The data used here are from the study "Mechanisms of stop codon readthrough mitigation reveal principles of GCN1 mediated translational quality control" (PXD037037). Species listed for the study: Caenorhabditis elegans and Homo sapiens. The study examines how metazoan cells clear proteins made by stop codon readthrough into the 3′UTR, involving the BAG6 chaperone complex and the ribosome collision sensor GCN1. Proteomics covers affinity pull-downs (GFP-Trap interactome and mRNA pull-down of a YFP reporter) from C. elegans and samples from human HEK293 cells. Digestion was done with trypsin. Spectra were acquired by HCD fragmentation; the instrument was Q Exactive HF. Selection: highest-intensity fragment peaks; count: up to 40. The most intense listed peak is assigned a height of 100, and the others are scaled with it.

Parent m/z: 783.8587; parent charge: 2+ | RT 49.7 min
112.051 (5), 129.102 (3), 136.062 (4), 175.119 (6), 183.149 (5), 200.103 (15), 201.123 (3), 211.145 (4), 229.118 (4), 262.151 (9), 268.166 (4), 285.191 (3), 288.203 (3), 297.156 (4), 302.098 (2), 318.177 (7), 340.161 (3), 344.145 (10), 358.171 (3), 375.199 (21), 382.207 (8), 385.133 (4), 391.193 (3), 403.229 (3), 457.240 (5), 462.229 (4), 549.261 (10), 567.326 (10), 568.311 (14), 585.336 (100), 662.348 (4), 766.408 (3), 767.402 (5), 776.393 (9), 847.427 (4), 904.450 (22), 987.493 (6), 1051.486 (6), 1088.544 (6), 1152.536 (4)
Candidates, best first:
1. IDDATM(ox)GANLSAESR, 99%
Elemental formula: C61H103N19O27S; Monoisotopic mass: 1565.6992 Da; Explained intensity: 29%; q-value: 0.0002; Protein: Sema domain-containing protein (plx-1, U4PRY7); Position in protein: 1859-1873; Species: Caenorhabditis elegans; Precursor neutral mass: 1565.703 Da; Order taken from the database: I1-D2
Peak labels: y1 +R at 175.12; y2 +S at 262.15; y3 +E at 391.19; y4 +A at 462.23; y5 +S at 549.26; y6 +L at 662.35; y7 +N at 776.39; y8 +A at 847.43; y9 +G at 904.45; y10 +M(ox) at 1051.49; y11 +T at 1152.54; b2 +ID at 229.12; b3 +D at 344.15; a2 at 201.12; internal DDA at 302.10